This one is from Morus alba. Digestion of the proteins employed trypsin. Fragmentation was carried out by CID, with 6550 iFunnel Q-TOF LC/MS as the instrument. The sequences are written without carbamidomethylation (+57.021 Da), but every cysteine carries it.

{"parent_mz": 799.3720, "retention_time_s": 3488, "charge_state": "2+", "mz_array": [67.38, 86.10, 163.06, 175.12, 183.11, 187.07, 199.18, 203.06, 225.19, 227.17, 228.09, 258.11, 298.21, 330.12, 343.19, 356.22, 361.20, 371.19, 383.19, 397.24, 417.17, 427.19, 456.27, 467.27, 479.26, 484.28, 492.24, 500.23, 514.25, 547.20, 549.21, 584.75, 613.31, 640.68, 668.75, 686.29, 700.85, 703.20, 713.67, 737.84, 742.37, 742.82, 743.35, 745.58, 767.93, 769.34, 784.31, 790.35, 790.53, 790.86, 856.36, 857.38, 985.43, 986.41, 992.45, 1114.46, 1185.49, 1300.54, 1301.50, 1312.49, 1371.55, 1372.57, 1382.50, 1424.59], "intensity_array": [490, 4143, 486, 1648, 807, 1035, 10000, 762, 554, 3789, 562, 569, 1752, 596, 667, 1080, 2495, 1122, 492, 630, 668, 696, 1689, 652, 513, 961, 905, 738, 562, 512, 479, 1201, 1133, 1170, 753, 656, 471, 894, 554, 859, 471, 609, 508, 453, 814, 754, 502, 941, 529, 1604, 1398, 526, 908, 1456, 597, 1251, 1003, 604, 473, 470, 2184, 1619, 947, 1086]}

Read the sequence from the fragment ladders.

For the precursor at m/z 799.3720 in charge state 2+, the neutral mass is 1596.729 Da.

y ladder, starting at 19.018 for water plus a proton, read from the C-terminus:
y1 175.12: +156.10 = R
y2 361.20: +186.08 = W
y3 492.24: +131.04 = M
y5 769.34: +277.10 = a gap consistent with N + Y
y7 985.43: +216.09 = a gap consistent with D + T, or E + S
y8 1114.46: +129.03 = E
y9 1185.49: +71.03 = A
y10 1300.54: +115.05 = D
From the final y ion to the full peptide (MH+): 297.20 = an unread stretch

In the b series, reading runs from the N-terminus and begins at a proton (1.007):
b2 227.17: +226.16 = perhaps L/I + L/I
b3 298.21: +71.04 = A
b? 484.28: +186.07 = a gap consistent with W, or A + D, or E + G
b? 613.31: +129.03 = E
b? 742.37: +129.06 = E
b? 992.45: +250.08 = a gap consistent with S + Y

Between the cleavages of b 742.37 and y 769.34, by the precursor mass: 87.03 = S
Between the cleavages of b 992.45 and y 769.34, by the precursor mass: 163.05 = Y
Between the cleavages of b 992.45 and y 492.24, by the precursor mass: 114.05 = N

That gives [gap 226.16]ADAEESYNMWR; these steps do not settle the rest.

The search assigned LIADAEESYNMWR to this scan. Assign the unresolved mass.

The gap of 226.16 is LI, calculated 226.168.
Its calculated mass is 1596.724 Da, and the precursor gives 1596.729.

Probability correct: 99%
Marked peaks:
y1: 175.12
y2: 361.20
y3: 492.24
y5: 769.34
y7: 985.43
y8: 1114.46
y9: 1185.49
y10: 1300.54
y11: 1371.55
y11++: 686.29
y12++: 742.82
b2: 227.17
b3: 298.21
b5: 484.28
b6: 613.31
b7: 742.37
b9: 992.45
y2-H2O: 343.19
y8-NH3++: 549.21
y9-NH3++: 584.75
a2: 199.18
prec-H2O++: 790.35
prec-NH3++: 790.86
internal ADA: 258.11
internal IADA: 371.19
imm. L/I: 86.10